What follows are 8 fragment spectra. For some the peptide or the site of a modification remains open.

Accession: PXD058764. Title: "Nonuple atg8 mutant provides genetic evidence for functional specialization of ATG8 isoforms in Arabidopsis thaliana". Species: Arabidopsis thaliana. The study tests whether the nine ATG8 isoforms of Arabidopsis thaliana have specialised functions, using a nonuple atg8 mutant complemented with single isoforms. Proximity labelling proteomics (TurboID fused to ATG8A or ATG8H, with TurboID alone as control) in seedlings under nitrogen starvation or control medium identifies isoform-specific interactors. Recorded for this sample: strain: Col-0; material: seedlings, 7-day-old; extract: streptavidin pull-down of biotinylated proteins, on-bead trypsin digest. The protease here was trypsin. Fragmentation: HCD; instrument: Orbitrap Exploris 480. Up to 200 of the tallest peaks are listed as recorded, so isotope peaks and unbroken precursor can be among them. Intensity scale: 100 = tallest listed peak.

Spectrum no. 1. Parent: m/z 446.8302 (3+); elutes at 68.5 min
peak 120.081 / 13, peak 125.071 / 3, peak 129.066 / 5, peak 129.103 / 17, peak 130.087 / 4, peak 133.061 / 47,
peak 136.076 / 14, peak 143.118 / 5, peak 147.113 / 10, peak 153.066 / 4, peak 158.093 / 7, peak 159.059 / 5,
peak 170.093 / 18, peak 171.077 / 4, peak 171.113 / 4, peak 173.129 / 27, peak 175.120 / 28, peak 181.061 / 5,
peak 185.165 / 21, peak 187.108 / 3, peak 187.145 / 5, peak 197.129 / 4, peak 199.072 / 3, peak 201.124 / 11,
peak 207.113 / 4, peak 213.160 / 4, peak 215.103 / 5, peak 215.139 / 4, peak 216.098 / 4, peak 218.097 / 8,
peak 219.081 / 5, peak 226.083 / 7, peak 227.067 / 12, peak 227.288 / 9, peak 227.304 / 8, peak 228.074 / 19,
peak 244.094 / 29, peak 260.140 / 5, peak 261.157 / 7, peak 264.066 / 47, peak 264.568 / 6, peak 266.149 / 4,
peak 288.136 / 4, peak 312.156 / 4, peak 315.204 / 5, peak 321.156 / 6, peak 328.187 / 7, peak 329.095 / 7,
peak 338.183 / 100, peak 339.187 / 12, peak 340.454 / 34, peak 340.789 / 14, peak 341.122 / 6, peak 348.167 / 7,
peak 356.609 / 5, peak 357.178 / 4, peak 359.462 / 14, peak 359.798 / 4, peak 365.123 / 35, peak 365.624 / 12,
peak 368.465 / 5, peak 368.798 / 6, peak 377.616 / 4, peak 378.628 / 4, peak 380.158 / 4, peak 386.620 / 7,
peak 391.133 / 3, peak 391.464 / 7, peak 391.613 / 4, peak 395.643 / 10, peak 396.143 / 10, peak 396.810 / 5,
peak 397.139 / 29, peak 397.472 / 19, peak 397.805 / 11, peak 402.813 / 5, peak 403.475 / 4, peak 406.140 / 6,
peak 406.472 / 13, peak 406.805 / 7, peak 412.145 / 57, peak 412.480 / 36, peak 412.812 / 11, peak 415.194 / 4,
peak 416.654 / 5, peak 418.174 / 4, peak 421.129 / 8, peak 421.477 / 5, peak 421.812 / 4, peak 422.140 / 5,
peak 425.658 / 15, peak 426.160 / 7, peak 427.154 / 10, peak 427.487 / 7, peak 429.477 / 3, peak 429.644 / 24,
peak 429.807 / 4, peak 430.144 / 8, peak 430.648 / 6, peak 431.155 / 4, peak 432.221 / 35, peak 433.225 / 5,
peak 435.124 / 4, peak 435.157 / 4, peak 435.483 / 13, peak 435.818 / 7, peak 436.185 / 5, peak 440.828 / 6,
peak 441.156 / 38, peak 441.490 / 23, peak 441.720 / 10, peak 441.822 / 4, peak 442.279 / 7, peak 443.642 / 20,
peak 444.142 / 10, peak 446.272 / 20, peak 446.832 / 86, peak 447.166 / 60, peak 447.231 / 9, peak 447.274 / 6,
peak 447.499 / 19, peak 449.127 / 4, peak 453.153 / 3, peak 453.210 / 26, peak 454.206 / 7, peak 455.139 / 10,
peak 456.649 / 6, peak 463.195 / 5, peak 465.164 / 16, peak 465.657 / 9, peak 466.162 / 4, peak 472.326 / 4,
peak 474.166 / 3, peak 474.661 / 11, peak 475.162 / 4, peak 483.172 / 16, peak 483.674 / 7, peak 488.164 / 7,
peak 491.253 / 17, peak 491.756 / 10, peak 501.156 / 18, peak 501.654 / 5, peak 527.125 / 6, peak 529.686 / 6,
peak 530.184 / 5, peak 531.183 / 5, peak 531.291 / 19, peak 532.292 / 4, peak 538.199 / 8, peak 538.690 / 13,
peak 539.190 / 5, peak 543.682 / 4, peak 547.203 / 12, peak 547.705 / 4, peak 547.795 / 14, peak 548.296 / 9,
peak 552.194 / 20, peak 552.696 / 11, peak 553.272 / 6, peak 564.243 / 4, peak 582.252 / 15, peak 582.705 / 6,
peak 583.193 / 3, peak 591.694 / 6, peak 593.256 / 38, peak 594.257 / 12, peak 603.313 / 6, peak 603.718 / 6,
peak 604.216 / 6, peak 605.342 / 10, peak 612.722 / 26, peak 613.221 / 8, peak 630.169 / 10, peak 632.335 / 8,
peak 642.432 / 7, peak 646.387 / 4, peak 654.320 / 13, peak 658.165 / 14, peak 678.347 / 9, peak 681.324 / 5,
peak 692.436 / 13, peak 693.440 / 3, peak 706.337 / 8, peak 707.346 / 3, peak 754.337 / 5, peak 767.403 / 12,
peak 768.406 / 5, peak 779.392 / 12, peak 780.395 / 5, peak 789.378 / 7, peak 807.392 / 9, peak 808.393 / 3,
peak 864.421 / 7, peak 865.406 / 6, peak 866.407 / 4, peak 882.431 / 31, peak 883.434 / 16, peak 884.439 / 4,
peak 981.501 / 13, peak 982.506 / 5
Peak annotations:
y1: 175.120
y2: 338.183
y3: 453.210
y4: 582.252
y5: 681.324
y7++: 483.172
y8++: 547.203
y9++: 612.722
b4: 527.125
b5: 658.165
y1-NH3: 158.093
y2-NH3: 321.156
y3-NH3: 436.185
y4-H2O: 564.243
y7-H2O++: 474.166
y7-NH3++: 474.661
y8-H2O++: 538.199
y8-NH3++: 538.690
y9-H2O++: 603.718
a2: 218.097
a5: 630.169
p-H2O+++: 440.828
p-NH3+++: 441.156
p+++: 446.832
Y immonium: 136.076
y2 isotope: 339.187
p-NH3+++ isotope: 441.490
p-NH3+++ 2nd isotope: 441.822
p+++ isotope: 447.166
p+++ 2nd isotope: 447.499
y7-NH3++ isotope: 475.162
y7++ isotope: 483.674
y8-NH3++ isotope: 539.190
y8++ isotope: 547.705
y9-H2O++ isotope: 604.216
y9++ isotope: 613.221
Suggested sequence: NMQDMVEDYR and a calcium ion in place of two protons (+37.947 Da), position not fixed by the fragments
ID confidence: 0.90

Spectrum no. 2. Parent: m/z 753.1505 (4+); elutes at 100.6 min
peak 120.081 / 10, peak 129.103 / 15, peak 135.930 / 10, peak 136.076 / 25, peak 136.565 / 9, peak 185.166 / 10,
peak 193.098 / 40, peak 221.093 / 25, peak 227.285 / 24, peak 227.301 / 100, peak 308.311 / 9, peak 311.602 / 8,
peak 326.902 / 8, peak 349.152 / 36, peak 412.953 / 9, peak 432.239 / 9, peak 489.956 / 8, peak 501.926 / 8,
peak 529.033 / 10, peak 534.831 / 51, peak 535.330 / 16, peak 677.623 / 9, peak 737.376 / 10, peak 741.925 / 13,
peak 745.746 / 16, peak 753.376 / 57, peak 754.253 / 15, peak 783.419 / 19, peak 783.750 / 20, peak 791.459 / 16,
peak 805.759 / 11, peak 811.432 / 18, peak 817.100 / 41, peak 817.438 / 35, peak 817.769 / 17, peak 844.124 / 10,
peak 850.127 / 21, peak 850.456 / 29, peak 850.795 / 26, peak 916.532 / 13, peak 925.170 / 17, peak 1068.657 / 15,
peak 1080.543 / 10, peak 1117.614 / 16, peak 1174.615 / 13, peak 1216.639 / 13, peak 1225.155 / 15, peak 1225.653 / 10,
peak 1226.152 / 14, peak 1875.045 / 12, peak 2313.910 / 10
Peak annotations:
y10: 1068.657
y10++: 534.831
y13++: 741.925
y14++: 791.459
y16++: 916.532
y21++: 1174.615
y21+++: 783.419
y22++: 1225.155
y22+++: 817.100
y23+++: 850.127
b2: 221.093
b3: 349.152
y1-H2O: 129.103
y22-NH3++: 1216.639
a2: 193.098
Y immonium: 136.076
y10++ isotope: 535.330
y21+++ isotope: 783.750
y22+++ isotope: 817.438
y22+++ 2nd isotope: 817.769
y23+++ isotope: 850.456
y23+++ 2nd isotope: 850.795
y22++ isotope: 1225.653
y22++ 2nd isotope: 1226.152
Suggested sequence: GYQIVTN[Deamidated]GTENHLVLWDLRPLGLTGNK
ID confidence: 0.50
Lower-ranked matches: GYQIVTNGTEN[Deamidated]HLVLWDLRPLGLTGNK 0.35; something else 0.15
Positional isomers that this scan does not fully resolve.

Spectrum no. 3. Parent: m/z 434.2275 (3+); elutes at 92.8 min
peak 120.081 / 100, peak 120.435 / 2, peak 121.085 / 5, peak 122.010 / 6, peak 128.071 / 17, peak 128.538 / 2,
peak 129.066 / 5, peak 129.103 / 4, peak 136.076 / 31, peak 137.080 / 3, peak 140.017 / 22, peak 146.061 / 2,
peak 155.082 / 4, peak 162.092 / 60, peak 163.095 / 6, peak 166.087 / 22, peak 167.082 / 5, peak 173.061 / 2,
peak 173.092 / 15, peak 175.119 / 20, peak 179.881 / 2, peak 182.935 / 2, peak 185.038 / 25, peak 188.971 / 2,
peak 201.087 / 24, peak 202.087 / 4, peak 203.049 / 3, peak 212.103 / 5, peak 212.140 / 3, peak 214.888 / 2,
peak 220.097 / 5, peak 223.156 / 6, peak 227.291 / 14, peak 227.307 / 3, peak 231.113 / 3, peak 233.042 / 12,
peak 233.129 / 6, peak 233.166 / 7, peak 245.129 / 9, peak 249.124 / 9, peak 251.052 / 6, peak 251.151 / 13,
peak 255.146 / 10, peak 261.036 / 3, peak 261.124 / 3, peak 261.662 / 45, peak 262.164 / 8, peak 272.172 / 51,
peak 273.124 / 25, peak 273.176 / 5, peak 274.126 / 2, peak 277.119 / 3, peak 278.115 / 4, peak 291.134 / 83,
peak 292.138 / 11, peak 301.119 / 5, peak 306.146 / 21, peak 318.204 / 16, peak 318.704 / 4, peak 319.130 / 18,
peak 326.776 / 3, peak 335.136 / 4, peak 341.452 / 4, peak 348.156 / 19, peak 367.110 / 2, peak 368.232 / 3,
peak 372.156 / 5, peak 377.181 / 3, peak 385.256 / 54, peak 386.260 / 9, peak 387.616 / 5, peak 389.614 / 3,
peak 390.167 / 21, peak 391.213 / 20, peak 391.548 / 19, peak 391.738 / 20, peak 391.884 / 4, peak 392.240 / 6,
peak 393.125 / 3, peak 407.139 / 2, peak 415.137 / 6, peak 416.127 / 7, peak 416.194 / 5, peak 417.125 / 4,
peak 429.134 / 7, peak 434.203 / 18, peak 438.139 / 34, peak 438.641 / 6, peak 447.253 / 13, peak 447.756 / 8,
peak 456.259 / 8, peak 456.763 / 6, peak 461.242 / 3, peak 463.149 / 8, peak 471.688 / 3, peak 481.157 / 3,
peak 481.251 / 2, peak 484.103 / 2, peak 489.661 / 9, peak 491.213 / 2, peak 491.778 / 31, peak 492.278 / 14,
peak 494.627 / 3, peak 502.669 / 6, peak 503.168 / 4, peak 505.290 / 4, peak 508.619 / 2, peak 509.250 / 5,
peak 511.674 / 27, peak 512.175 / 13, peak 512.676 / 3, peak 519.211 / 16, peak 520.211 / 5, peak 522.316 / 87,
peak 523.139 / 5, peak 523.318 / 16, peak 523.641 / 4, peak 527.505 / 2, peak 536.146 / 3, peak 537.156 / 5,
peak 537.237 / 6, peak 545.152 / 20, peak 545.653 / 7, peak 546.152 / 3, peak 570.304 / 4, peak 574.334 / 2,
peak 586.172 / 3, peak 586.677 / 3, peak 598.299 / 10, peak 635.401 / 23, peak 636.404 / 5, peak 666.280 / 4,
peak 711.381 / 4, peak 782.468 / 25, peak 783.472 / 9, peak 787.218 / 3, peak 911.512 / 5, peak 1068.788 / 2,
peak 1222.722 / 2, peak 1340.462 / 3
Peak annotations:
y1: 175.119
y2: 272.172
y3: 385.256
y4: 522.316
y4++: 261.662
y5: 635.401
y5++: 318.204
y6: 782.468
y6++: 391.738
y7: 911.512
y7++: 456.259
y8++: 491.778
b2: 319.130
b3: 390.167
b4: 519.211
b5: 666.280
y2-NH3: 255.146
y3-NH3: 368.232
y4-NH3: 505.290
y7-H2O++: 447.253
b2-H2O: 301.119
b3-H2O: 372.156
a1: 128.071
a2: 291.134
a4: 491.213
internal AE-CO: 173.092
internal AE: 201.087
internal LH-CO: 223.156
internal EF-CO: 249.124
internal LH: 251.151
internal EF: 277.119
internal AEF: 348.156
internal AEFL: 461.242
F immonium: 120.081
Y immonium: 136.076
F immonium isotope: 121.085
Y immonium isotope: 137.080
y4++ isotope: 262.164
y2 isotope: 273.176
a2 isotope: 292.138
y5++ isotope: 318.704
y3 isotope: 386.260
y6++ isotope: 392.240
y7-H2O++ isotope: 447.756
y7++ isotope: 456.763
y8++ isotope: 492.278
b4 isotope: 520.211
y4 isotope: 523.318
y5 isotope: 636.404
y6 isotope: 783.472
Suggested sequence: [Delta:H(2)C(2)]-EYAEFLHLPR
ID confidence: 0.85
Lower-ranked matches: something else 0.15

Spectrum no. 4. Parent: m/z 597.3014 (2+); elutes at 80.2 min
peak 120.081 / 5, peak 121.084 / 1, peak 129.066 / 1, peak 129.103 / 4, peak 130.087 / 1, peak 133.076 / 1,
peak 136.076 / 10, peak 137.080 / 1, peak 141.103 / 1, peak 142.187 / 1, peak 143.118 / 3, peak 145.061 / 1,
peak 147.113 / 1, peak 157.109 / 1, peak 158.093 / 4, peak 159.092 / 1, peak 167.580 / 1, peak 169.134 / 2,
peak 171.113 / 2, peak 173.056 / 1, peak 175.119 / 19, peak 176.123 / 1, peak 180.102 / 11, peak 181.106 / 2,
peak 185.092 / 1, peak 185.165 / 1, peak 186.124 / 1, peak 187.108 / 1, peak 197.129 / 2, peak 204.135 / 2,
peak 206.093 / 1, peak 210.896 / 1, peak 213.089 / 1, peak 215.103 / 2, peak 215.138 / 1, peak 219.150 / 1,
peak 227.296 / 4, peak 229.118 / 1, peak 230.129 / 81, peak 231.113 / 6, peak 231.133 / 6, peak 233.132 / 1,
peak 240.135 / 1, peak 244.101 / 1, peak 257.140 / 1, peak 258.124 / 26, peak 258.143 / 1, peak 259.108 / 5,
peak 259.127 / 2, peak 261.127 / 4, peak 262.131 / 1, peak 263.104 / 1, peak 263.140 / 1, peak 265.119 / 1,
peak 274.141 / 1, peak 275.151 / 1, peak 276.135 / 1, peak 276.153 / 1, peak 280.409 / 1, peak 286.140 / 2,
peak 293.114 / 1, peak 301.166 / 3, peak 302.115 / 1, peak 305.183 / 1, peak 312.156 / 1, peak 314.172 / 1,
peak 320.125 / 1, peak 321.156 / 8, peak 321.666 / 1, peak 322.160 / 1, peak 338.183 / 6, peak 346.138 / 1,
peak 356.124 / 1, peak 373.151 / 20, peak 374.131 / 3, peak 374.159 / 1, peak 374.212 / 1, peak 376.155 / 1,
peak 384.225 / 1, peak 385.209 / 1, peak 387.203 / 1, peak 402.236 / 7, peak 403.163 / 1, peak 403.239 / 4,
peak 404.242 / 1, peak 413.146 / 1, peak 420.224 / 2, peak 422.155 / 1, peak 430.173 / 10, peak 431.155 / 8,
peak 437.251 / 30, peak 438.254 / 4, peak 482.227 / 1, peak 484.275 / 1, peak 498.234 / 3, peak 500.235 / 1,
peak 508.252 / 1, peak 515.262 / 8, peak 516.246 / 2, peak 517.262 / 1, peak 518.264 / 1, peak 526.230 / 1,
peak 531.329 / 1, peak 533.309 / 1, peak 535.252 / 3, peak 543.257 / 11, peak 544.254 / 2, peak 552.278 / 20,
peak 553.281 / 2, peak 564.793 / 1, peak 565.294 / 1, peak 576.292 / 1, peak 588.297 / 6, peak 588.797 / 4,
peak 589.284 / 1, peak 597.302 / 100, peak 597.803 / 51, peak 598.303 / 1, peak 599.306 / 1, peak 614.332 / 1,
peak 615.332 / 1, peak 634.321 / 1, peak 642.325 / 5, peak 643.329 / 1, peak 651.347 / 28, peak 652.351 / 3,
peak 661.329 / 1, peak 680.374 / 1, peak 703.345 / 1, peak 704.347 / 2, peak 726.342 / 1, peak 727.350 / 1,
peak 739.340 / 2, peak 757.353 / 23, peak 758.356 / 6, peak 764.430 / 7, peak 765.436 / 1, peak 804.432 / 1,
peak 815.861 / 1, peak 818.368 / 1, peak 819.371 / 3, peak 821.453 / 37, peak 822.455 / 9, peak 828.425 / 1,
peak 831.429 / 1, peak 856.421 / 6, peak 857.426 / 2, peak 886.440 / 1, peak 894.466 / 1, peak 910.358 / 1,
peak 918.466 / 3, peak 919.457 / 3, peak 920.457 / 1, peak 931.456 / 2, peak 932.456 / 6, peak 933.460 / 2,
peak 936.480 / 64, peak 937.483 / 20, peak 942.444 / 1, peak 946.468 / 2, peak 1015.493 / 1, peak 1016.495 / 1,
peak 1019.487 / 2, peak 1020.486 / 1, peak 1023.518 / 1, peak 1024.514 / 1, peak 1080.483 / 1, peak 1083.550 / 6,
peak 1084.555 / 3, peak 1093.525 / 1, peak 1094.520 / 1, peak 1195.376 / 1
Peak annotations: no assignments
Suggested sequence: unknown

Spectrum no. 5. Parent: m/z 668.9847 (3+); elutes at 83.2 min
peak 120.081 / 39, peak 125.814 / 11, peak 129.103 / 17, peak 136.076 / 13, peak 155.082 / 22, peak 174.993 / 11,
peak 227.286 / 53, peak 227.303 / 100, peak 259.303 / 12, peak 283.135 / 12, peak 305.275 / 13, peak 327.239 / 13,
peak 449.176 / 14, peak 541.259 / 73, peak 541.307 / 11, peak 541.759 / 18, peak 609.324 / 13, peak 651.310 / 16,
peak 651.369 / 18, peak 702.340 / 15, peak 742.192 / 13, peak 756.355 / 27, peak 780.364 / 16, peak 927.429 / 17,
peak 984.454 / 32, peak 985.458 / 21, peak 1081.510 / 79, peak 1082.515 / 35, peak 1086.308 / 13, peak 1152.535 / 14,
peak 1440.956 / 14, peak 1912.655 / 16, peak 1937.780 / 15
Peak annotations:
y6: 651.310
y7: 780.364
y8: 927.429
y9: 984.454
y10: 1081.510
y10++: 541.259
y11: 1152.535
y14++: 702.340
b8: 756.355
internal PG: 155.082
F immonium: 120.081
y10++ isotope: 541.759
y9 isotope: 985.458
y10 isotope: 1082.515
Suggested sequence: SQN[Deamidated]GLTPGPAPGFENFAGSR
ID confidence: 0.85
Lower-ranked matches: SQ[Deamidated]NGLTPGPAPGFENFAGSR 0.05

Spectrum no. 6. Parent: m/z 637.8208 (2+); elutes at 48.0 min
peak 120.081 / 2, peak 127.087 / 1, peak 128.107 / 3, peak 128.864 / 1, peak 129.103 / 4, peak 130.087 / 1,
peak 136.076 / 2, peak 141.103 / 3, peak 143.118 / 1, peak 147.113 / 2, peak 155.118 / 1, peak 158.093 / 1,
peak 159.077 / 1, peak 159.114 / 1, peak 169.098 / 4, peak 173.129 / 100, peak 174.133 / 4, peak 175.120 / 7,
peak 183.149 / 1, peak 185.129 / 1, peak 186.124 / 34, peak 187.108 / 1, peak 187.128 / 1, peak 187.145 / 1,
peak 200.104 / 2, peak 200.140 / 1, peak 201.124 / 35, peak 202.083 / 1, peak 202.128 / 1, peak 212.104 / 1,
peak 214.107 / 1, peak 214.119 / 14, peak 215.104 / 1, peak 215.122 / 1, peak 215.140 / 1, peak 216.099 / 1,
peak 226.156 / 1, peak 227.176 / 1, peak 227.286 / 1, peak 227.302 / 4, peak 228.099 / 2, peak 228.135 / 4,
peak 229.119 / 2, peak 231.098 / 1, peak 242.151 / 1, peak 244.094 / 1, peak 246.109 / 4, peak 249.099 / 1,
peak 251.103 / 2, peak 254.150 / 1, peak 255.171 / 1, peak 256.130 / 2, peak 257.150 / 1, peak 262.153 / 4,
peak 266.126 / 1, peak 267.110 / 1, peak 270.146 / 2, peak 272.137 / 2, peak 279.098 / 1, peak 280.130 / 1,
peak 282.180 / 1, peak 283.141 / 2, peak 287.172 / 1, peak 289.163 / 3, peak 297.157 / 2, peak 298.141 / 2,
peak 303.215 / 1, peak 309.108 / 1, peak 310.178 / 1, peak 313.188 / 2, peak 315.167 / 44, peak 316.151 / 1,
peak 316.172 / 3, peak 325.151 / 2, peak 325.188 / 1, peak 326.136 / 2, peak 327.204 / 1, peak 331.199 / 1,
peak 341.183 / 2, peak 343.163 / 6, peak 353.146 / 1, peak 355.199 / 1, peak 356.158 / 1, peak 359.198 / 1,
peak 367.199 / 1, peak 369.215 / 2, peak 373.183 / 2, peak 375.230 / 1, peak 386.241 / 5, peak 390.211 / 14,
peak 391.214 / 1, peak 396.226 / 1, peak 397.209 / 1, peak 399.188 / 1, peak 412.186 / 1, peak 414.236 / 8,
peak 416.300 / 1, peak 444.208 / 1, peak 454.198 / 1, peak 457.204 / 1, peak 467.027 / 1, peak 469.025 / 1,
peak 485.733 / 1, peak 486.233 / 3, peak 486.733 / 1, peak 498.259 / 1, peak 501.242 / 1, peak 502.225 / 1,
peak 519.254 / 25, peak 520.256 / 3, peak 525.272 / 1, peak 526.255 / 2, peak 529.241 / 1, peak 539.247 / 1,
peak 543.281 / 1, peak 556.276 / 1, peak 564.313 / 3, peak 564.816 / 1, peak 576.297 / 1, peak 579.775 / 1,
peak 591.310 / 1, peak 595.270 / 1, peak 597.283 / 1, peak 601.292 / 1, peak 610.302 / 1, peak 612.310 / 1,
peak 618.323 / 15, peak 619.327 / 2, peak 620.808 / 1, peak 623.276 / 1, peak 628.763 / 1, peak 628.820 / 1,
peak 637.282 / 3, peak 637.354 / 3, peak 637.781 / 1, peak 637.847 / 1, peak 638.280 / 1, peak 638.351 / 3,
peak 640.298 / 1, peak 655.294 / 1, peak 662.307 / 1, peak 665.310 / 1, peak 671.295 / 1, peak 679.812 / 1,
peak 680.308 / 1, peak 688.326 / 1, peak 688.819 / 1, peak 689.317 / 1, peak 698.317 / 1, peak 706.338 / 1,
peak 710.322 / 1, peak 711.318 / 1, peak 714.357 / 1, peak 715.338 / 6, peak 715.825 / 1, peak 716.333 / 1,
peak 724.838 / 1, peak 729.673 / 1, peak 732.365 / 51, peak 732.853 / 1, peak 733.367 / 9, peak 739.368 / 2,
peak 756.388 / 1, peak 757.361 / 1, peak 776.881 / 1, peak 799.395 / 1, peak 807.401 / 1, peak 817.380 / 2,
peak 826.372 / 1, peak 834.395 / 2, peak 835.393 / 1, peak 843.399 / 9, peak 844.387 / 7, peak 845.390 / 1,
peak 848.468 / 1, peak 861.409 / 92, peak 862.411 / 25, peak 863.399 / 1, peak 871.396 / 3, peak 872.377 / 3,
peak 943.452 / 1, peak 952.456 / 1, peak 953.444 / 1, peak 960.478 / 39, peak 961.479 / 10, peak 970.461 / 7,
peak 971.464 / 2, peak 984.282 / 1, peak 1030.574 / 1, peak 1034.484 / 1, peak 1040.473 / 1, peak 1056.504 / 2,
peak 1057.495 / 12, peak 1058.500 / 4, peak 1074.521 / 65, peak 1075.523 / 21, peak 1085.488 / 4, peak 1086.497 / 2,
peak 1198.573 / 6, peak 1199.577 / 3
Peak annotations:
y1: 175.120
y2: 289.163
y3: 390.211
y4: 519.254
y5: 618.323
y6: 732.365
y7: 861.409
y8: 960.478
y9: 1074.521
b2: 201.124
b3: 315.167
b4: 414.236
b5: 543.281
b7: 756.388
y1-NH3: 158.093
y2-NH3: 272.137
y3-NH3: 373.183
y4-H2O: 501.242
y4-NH3: 502.225
y5-NH3: 601.292
y6-H2O: 714.357
y6-NH3: 715.338
y7-H2O: 843.399
y7-NH3: 844.387
y8-NH3: 943.452
y9-H2O: 1056.504
y9-NH3: 1057.495
b3-H2O: 297.157
b3-NH3: 298.141
b4-H2O: 396.226
b4-NH3: 397.209
b5-H2O: 525.272
b5-NH3: 526.255
b6-NH3: 640.298
b7-NH3: 739.368
a2: 173.129
a3: 287.172
a4: 386.241
p-H2O++: 628.820
internal NV-CO: 186.124
internal IN-CO: 200.140
internal NV: 214.119
internal TN: 216.099
internal IN: 228.135
internal VE: 229.119
internal ET: 231.098
internal EN: 244.094
internal NVE-H2O: 325.151
internal INV: 327.204
internal NVE: 343.163
internal NVET: 444.208
internal NVEN: 457.204
a2 isotope: 174.133
internal NV-CO isotope: 187.128
b2 isotope: 202.128
internal NV isotope: 215.122
b3 isotope: 316.172
y3 isotope: 391.214
y4 isotope: 520.256
y5 isotope: 619.327
y6 isotope: 733.367
y7-NH3 isotope: 845.390
y7 isotope: 862.411
y8 isotope: 961.479
y9-NH3 isotope: 1058.500
y9 isotope: 1075.523
Suggested sequence: SINVENVETNR
ID confidence: 0.99

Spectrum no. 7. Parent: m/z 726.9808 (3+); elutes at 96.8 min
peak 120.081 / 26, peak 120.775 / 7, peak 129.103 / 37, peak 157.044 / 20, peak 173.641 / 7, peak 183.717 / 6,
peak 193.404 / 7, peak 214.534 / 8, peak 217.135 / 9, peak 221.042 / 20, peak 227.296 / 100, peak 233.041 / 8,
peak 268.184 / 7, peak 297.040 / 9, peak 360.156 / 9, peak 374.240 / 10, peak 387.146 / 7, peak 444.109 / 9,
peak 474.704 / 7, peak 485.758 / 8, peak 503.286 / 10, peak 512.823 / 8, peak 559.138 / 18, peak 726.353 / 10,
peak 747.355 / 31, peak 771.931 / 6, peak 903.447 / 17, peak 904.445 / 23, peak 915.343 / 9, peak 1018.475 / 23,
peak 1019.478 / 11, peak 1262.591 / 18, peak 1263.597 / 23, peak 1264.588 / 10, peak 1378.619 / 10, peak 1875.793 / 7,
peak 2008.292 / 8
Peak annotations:
y3: 374.240
y4: 503.286
y6: 747.355
y8: 903.447
y9: 1018.475
y11: 1262.591
b2: 297.040
b3: 444.109
b4: 559.138
b7: 915.343
y1-H2O: 129.103
b2-CH4SO: 233.041
internal DPF: 360.156
F immonium: 120.081
y8 isotope: 904.445
y9 isotope: 1019.478
y11 isotope: 1263.597
Suggested sequence: M[Oxidation]C[Methylthio]FDIKDPFDGVDEENLK selected as M+2
ID confidence: 0.99

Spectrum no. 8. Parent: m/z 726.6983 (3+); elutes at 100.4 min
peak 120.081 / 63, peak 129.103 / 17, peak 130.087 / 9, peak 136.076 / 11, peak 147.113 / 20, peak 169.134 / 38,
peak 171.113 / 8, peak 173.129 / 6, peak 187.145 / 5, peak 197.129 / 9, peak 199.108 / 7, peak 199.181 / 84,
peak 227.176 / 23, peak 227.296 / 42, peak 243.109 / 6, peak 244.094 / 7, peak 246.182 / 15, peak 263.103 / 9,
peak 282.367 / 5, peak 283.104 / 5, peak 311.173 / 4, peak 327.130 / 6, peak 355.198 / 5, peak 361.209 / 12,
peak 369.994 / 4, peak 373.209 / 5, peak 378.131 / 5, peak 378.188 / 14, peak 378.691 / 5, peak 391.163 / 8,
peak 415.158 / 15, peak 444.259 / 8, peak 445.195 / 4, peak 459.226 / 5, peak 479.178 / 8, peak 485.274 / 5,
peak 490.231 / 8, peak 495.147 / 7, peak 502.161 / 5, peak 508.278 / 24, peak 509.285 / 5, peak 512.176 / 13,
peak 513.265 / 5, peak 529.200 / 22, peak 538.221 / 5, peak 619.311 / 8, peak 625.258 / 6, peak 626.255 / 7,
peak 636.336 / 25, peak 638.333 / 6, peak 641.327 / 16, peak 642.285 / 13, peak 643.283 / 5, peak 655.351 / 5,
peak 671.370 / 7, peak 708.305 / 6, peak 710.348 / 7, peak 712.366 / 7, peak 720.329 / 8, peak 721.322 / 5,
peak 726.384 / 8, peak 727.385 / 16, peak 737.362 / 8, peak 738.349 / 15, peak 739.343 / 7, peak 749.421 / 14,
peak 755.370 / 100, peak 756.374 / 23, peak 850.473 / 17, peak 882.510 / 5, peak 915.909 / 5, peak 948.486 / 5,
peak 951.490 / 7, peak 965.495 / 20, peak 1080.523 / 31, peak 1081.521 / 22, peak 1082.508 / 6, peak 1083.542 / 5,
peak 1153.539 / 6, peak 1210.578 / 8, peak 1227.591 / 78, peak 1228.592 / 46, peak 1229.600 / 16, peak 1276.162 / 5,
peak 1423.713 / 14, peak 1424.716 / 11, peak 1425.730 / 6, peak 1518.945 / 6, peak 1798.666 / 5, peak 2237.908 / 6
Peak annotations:
y1: 147.113
y2: 246.182
y3: 361.209
y4: 508.278
y5: 636.336
y6: 749.421
y7: 850.473
y8: 965.495
y9: 1080.523
y10: 1227.591
y12: 1423.713
y12++: 712.366
b2: 227.176
b6: 513.265
b7: 641.327
b8: 755.370
b10: 951.490
y1-H2O: 129.103
y1-NH3: 130.087
y5-NH3: 619.311
b8-H2O: 737.362
b8-NH3: 738.349
a2: 199.181
a6: 485.274
internal PV-CO: 169.134
internal PV: 197.129
internal QN: 243.109
internal FD: 263.103
internal NPV: 311.173
internal FDD: 378.131
internal QFD: 391.163
internal DDTL: 445.195
internal PVFD: 459.226
internal FDDT: 479.178
internal QFDV: 490.231
F immonium: 120.081
y4 isotope: 509.285
b8 isotope: 756.374
y9 isotope: 1081.521
y10 isotope: 1228.592
y10 2nd isotope: 1229.600
y12 isotope: 1424.716
y12 2nd isotope: 1425.730
Suggested sequence: IIN[Deamidated]GGGQNPVFDDTLQFDVK
ID confidence: 0.98